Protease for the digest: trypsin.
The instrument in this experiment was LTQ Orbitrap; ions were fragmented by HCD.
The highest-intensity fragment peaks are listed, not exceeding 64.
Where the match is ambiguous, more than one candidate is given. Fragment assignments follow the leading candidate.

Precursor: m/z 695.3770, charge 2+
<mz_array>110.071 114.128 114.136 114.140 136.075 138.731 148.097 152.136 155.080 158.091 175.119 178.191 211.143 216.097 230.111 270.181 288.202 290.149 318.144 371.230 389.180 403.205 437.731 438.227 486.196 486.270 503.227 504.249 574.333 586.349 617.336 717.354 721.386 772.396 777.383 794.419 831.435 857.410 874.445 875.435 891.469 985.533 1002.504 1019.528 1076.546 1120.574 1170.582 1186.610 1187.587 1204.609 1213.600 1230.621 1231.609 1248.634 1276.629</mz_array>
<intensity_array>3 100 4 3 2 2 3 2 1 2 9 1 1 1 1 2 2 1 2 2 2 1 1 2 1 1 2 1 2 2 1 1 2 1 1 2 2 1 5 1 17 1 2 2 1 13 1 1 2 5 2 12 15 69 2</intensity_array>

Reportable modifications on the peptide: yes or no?
Reportable modification: yes; dimethylation on the N-terminus.

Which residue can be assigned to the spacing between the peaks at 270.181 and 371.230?
For a gap of 101.049, the match is threonine (T), with residue mass 101.048.

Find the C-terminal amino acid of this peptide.
Arginine, written R.

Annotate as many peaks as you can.
| m/z | ion |
|---|---|
| 175.119 | y1 |
| 288.202 | y2 |
| 574.333 | y5 |
| 794.419 | y7 |
| 891.469 | y8 |
| 1019.528 | y9 |
| 1120.574 | y10 |
| 1248.634 | y11 |
| 270.181 | b2 |
| 371.230 | b3 |
| 158.091 | y1-NH3 |
| 486.270 | y4-NH3 |
| 777.383 | y7-NH3 |
| 874.445 | y8-NH3 |
| 1002.504 | y9-NH3 |
| 1230.621 | y11-H2O |
| 1231.609 | y11-NH3 |
| 114.128 | a1 |
| 155.080 | int(PG) |
| 216.097 | int(NT) |
| 318.144 | int(PGY) |
| 389.180 | int(PGYA) |
| 503.227 | int(PGYAN) |
| 136.075 | Y immonium |

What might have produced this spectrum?
[+28.0313]-IQTQPGYANTLR
ID confidence: 0.90

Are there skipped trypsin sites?
No.

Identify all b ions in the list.
b2 and b3.

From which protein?
Solute carrier family 25 member 3 (Slc25a3, Q8VEM8), residues 185 to 196.

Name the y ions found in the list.
y1, y2, y5, y7, y8, y9, y10 and y11.